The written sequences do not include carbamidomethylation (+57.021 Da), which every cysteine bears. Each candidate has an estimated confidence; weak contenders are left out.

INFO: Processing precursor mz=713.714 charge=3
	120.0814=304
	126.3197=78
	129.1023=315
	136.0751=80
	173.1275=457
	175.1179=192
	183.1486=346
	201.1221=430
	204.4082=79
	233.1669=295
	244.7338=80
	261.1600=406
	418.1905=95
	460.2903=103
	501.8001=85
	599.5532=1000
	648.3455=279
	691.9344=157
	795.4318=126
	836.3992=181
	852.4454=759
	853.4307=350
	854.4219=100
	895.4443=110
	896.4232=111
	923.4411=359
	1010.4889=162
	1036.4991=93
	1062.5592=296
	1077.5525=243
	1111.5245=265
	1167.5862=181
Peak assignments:
immonium F: 120.0814
y1: 175.1179
y4: 460.2903
y6: 648.3455
y7: 795.4318
y8: 852.4454
y10: 1062.5592
b10: 1077.5525
Peptide: FKVVSETTGQPIGFGMSVVR
Conf.: good, 90%
Alternatives: none
Molecular formula: C96H155N25O28S
Calculated mass: 2138.1194 Da
Intensity explained: 28%
Cleavages seen: 6 of 19
Taxon: Mycobacterium tuberculosis
Order not fixed by the main ion series: F1-Q10, P11-I12, G15-M16, S17-V19

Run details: The sample was sourced from Mycobacterium tuberculosis. Sample conditions: material: cells; medium: Middlebrook 7H9 with OADC; extract: whole-cell lysate, in-gel trypsin digest. The enzyme used for digestion was trypsin. The instrument used was Q Exactive.